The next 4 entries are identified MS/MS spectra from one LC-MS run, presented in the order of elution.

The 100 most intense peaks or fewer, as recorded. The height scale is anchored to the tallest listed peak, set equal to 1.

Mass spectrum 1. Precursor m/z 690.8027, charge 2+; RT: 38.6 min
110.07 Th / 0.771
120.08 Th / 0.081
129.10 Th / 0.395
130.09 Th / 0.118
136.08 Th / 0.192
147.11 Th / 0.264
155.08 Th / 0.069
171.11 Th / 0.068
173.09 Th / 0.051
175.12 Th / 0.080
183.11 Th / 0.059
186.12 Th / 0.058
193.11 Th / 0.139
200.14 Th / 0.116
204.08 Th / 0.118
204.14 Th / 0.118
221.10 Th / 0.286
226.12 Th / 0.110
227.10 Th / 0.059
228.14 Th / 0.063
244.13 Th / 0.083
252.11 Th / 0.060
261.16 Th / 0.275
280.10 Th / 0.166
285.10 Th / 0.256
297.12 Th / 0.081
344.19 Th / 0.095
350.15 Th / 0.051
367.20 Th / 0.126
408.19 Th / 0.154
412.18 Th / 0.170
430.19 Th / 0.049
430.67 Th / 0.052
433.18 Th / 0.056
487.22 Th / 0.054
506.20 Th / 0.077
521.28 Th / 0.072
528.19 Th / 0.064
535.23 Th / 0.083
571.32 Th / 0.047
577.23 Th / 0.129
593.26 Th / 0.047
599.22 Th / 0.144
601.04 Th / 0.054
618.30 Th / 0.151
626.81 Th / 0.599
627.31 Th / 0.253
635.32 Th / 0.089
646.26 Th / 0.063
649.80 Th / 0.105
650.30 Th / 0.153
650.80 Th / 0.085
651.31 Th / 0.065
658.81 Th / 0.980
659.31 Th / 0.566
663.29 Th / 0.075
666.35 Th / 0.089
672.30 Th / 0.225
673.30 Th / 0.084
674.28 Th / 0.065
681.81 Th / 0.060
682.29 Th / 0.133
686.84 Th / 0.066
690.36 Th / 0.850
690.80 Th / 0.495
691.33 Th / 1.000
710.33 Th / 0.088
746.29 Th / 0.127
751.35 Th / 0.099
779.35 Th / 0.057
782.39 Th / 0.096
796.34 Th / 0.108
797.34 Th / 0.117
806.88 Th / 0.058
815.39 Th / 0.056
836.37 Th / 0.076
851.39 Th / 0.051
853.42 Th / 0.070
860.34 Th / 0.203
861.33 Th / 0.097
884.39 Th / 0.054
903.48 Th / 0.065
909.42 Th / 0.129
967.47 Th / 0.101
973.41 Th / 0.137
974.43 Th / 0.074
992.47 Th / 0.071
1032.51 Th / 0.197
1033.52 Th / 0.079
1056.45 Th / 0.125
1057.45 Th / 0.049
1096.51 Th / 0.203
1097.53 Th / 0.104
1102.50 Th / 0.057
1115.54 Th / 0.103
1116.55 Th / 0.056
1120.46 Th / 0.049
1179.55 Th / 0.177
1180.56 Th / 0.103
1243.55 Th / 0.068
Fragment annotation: y1 +K (147.11); y2 +N (261.16); y3 +M(+15.99) (408.19); y4 +L (521.28); y5 +N (635.32); y6 +F (782.39); y7 +A (853.42); y8 +N (967.47); y9 +E (1096.51); y10 +M(+15.99) (1243.55); b2 +HM(+15.99) (285.10); b4 +EN (528.19); b5 +A (599.22); b6 +F (746.29); b7 +N (860.34); b7(2+) (430.67); b8 +L (973.41); b8(2+) (487.22); b9 +M(+15.99) (1120.46); y1-H2O (129.10); y1-NH3 (130.09); y2-NH3 (244.13); y3-CH4SO (344.19); y5-CH4SO (571.32); y5-NH3 (618.30); y8-CH4SO (903.48); y9-CH4SO (1032.51); y10-CH4SO (1179.55); b2-CH4SO (221.10); b3-CH4SO (350.15); b5-CH4SO (535.23); b7-CH4SO (796.34); b8-CH4SO (909.42); b9-CH4SO (1056.45); p-CH4SO(2+) (658.81); p-NH3(2+) (682.29); p(2+) (690.80); imm H (110.07); imm F (120.08); p-CH4SO(2+) 13C (659.31); b9-CH4SO 13C (1057.45); y10-CH4SO 13C (1180.56)
ID: HM(+15.99)ENAFNLM(+15.99)NK
Confidence: near certain, 99%
Close rivals: none found

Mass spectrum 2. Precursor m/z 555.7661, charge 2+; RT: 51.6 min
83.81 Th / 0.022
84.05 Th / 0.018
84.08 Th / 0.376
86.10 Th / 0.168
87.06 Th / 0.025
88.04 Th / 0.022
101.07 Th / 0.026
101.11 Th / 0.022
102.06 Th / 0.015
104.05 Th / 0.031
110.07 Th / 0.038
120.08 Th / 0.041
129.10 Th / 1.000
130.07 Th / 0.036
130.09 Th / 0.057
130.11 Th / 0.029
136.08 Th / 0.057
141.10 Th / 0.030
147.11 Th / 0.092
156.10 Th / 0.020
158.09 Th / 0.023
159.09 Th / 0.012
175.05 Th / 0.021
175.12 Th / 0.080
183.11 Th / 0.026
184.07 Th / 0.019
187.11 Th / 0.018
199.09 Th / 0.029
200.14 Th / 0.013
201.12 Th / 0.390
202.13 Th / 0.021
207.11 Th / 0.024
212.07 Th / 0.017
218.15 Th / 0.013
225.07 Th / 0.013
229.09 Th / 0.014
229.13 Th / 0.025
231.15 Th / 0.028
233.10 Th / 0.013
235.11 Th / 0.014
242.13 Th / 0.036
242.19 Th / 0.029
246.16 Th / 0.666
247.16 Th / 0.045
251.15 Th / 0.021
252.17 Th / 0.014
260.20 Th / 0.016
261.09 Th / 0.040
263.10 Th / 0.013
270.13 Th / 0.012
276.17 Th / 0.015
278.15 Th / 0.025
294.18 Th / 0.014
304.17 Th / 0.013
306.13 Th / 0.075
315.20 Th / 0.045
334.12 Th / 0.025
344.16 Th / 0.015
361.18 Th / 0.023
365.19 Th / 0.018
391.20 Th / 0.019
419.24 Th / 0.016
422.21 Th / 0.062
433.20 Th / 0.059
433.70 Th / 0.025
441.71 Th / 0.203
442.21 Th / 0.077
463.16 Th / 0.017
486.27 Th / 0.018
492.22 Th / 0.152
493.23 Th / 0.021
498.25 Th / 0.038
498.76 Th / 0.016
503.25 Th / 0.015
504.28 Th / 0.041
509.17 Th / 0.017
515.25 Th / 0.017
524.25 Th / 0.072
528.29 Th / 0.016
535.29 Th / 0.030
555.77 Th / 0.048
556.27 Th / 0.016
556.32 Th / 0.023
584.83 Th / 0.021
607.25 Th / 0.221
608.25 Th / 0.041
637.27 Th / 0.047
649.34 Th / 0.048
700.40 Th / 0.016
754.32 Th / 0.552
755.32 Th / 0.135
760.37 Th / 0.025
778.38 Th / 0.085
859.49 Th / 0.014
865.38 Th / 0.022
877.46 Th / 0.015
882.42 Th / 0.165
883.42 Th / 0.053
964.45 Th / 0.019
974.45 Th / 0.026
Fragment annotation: y1 +R (175.12); y2 +A (246.16); y3 +D (361.18); y4 +M (492.22); y5 +D (607.25); y6 +F (754.32); y7 +K (882.42); y7(2+) (441.71); y8(2+) +I (498.25); b4 (504.28); b7 +DMD (865.38); b7(2+) (433.20); y1-NH3 (158.09); y2-NH3 (229.13); y3-NH3 (344.16); b4-H2O (486.27); a1 (88.04); a2 (201.12); p(2+) (555.77); int FD-CO (235.11); int IK (242.19); int FD (263.10); int KF (276.17); int KFD (391.20); int FDMD (509.17); imm K-NH3 (84.08); imm L/I (86.10); imm K (101.11); imm M (104.05); imm F (120.08); a2 13C (202.13); y2 13C (247.16); b7(2+) 13C (433.70); y7(2+) 13C (442.21); y4 13C (493.23); p(2+) 13C (556.27); y5 13C (608.25); y6 13C (755.32); y7 13C (883.42)
ID: DIKFDMDAR
Confidence: near certain, 99%
Close rivals: none found
Further peaks fit a co-eluting peptide: M(+15.99)WENIGSMK [z=2] - y1 (147.11); y2 (278.15); b2 (334.12); y3 (365.19); y4 (422.21); b3 (463.16); y5 (535.29); y6 (649.34); y7 (778.38); y8 (964.45)

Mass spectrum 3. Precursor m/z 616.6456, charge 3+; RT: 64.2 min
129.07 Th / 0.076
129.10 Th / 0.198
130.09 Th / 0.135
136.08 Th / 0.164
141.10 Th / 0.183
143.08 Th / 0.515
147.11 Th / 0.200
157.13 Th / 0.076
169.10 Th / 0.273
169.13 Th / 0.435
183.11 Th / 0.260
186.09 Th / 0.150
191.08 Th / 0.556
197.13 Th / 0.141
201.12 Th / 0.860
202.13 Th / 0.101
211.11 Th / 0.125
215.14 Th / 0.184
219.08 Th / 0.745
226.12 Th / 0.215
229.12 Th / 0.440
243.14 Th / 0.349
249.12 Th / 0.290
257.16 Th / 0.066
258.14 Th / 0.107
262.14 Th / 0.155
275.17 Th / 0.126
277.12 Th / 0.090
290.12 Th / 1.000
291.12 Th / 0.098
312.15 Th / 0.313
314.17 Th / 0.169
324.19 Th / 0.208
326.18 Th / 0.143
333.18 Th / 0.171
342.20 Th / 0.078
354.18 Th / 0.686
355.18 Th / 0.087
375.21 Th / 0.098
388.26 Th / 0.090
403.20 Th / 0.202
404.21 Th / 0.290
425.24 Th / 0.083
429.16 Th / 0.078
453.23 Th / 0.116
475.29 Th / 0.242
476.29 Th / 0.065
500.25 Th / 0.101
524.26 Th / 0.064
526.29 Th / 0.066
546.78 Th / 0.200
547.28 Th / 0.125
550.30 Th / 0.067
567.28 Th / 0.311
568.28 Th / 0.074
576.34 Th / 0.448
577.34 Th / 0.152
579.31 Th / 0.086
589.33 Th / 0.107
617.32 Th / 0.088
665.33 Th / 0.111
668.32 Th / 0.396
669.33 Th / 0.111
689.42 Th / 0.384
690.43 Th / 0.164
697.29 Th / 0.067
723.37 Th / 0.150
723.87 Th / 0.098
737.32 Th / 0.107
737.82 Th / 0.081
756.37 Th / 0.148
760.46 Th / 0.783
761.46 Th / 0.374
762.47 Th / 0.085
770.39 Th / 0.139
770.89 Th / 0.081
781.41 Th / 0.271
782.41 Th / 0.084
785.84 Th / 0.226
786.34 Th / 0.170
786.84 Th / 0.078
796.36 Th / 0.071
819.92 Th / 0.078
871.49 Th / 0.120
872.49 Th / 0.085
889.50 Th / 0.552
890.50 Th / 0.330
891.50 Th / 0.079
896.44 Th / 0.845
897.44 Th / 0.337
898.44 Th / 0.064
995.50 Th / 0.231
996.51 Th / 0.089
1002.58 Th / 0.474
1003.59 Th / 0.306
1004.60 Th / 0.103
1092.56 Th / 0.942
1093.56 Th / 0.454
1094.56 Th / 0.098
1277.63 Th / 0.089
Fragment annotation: y1 +K (147.11); y2 +D (262.14); y3 +A (333.18); y4 +A (404.21); y5 +Y (567.28); y6 +T (668.32); y7 +L (781.41); y8 +D (896.44); y9 +V (995.50); y10 +P (1092.56); y10(2+) (546.78); y12 +GQ (1277.63); y14(2+) +PA (723.37); b2 +SM (219.08); b3 +A (290.12); b4 +L (403.20); b5 +P (500.25); b8 +AGQ (756.37); y1-H2O (129.10); y1-NH3 (130.09); a2 (191.08); a4 (375.21); int PAG (226.12); int PVD (312.15); int PAGQ (354.18); int PVDLT (526.29); int PAGQPV (550.30); imm Y (136.08); b3 13C (291.12); int PAGQ 13C (355.18); y10(2+) 13C (547.28); y5 13C (568.28); y6 13C (669.33); y14(2+) 13C (723.87); y7 13C (782.41); y8 13C (897.44); y8 13C2 (898.44); y9 13C (996.51); y10 13C (1093.56); y10 13C2 (1094.56)
ID: SMALPAGQPVDLTYAADK
Confidence: near certain, 99%
Close rivals: none found
Further peaks fit a co-eluting peptide: EVLEALTSLQK [z=2] - b2 (229.12); y2 (275.17); b3 (342.20); y3 (388.26); y4 (475.29); y5 (576.34); y6 (689.42); y7 (760.46); y8 (889.50); y9 (1002.58)

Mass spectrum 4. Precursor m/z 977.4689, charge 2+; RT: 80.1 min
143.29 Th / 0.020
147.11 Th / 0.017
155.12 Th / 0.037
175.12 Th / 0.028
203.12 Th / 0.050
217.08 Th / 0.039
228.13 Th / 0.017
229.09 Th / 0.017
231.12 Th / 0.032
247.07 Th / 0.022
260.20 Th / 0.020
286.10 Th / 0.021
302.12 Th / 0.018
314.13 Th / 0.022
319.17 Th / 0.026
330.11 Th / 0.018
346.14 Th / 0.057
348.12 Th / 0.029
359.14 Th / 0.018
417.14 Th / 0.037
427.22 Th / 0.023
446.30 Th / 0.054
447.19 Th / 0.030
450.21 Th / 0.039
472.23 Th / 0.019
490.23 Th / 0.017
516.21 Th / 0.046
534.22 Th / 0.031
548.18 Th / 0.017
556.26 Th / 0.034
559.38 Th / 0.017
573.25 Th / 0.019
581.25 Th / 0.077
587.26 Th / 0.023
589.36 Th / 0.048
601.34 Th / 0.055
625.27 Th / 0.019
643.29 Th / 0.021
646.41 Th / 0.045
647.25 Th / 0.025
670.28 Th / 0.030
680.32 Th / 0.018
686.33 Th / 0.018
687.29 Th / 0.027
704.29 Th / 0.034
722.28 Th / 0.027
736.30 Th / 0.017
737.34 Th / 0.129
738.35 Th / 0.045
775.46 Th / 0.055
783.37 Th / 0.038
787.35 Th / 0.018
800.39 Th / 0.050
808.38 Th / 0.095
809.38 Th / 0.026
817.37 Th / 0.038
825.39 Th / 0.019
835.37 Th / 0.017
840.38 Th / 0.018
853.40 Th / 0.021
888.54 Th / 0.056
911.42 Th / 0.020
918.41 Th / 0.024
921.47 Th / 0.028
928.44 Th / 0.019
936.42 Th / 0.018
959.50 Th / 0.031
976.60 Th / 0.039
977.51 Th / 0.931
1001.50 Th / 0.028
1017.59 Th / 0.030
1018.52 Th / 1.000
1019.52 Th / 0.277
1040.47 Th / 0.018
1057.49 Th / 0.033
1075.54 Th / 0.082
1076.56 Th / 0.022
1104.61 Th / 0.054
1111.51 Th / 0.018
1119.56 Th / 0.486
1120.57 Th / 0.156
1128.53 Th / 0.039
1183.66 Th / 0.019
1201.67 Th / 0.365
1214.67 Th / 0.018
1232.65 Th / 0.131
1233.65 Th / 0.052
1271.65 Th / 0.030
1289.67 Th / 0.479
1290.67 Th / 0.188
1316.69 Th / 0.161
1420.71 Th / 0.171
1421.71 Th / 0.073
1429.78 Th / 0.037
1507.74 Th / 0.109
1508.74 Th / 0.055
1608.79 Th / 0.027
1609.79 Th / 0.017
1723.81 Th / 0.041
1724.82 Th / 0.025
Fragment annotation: y1 +R (175.12); y3 +GS (319.17); y4 +M (450.21); y5 +M (581.25); y6 +V (680.32); y7 +G (737.34); y8 +A (808.38); y9 +L (921.47); y10 +P (1018.52); y11 +T (1119.56); y12 +L (1232.65); y13 +G (1289.67); y14 +M (1420.71); y15 +S (1507.74); y16 +T (1608.79); y17 +D (1723.81); b2 +VM (231.12); b3 +D (346.14); b4 +T (447.19); b5 +S (534.22); b7 +MG (722.28); b8 +L (835.37); b9 +T (936.42); y10-NH3 (1001.50); y13-H2O (1271.65); b5-H2O (516.21); b6-H2O (647.25); b9-H2O (918.41); a2 (203.12); int DT (217.08); int AGV (228.13); int MD (247.07); int MDT-H2O (330.11); int MDT (348.12); y7 13C (738.35); y8 13C (809.38); y10 13C (1019.52); y11 13C (1120.57); y12 13C (1233.65); y13 13C (1290.67); y14 13C (1421.71); y15 13C (1508.74); y16 13C (1609.79); y17 13C (1724.82)
ID: VMDTSMGLTPLAGVMMGSR
Confidence: near certain, 99%
Close rivals: none found
Further peaks fit a co-eluting peptide: VGNSSQNLGAEAFNNLDPSEIESISVLK [z=3] - y1 (147.11); y2 (260.20); y4 (446.30); y5 (559.38); y6 (646.41); y7 (775.46); b8 (800.39); y8 (888.54); b11 (1057.49); y10 (1104.61); b12 (1128.53); y11 (1201.67); y12 (1316.69); y13 (1429.78)

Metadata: Organism(s): Segatella baroniae B14. The sample: strain: B14; material: cells; medium: M2-B. Proteins were subjected to digestion with trypsin. Fragmentation: HCD; instrument: Q Exactive HF.